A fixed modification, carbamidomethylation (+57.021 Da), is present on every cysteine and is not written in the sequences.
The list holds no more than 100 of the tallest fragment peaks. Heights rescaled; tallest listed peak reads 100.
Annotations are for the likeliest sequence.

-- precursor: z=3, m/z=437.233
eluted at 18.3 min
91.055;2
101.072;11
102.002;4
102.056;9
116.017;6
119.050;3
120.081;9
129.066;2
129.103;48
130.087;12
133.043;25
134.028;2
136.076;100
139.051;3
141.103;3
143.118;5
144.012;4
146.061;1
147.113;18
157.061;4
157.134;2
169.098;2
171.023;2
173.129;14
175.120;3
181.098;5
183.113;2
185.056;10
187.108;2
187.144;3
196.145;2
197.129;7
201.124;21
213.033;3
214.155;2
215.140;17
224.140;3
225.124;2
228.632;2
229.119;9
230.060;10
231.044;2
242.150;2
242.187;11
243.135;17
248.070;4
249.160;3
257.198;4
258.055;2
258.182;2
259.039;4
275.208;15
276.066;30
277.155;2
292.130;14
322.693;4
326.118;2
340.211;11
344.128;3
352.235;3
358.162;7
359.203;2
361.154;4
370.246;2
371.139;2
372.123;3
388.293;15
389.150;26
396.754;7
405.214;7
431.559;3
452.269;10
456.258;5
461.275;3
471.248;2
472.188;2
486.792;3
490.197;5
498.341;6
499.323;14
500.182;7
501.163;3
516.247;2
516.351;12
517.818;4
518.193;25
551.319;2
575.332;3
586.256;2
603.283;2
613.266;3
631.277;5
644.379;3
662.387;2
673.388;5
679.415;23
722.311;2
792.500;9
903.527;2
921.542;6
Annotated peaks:
mz,ion
101.072,Imm-Q
102.056,Imm-E
129.103,y1-H2O
130.087,y1-NH3
133.043,a1
136.076,Imm-Y
147.113,y1
201.124,DL-CO internal
214.155,QL-CO internal
215.140,LE-CO internal
225.124,LE-H2O internal
229.119,DL internal
242.150,QL internal
242.187,LK internal
243.135,LE internal
248.070,a2
249.160,IY-CO internal
257.198,y2-H2O
258.055,b2-H2O
258.182,y2-NH3
275.208,y2
276.066,b2
277.155,IY internal
292.130,YQ internal
340.211,y5++
358.162,DLE internal
361.154,a3
370.246,QLK internal
371.139,b3-H2O
388.293,y3
389.150,b3
396.754,y6++
405.214,IYQ internal
431.559,precursor-NH3+++
452.269,y7-H2O++
461.275,y7++
471.248,DLEI internal
490.197,a4
498.341,y4-H2O
499.323,y4-NH3
500.182,b4-H2O
516.351,y4
517.818,y8++
518.193,b4
575.332,y9++
603.283,a5
613.266,b5-H2O
631.277,b5
662.387,y5-NH3
679.415,y5
792.500,y6
903.527,y7-H2O
921.542,y7
Call: CDLEIYQLKK [high, 99%]
Mods: only the fixed ones
Explained intensity: 78%
Bond coverage: 9 of 9
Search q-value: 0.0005
Taxon: Homo sapiens
Measured neutral mass: 1308.677 Da

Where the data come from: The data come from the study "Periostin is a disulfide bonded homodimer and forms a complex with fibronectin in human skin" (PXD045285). organism=Homo sapiens. The sample: material: skin; fraction: lower gel band. Proteolytic enzyme: trypsin. Mass spectrometer Orbitrap Eclipse, fragmentation HCD.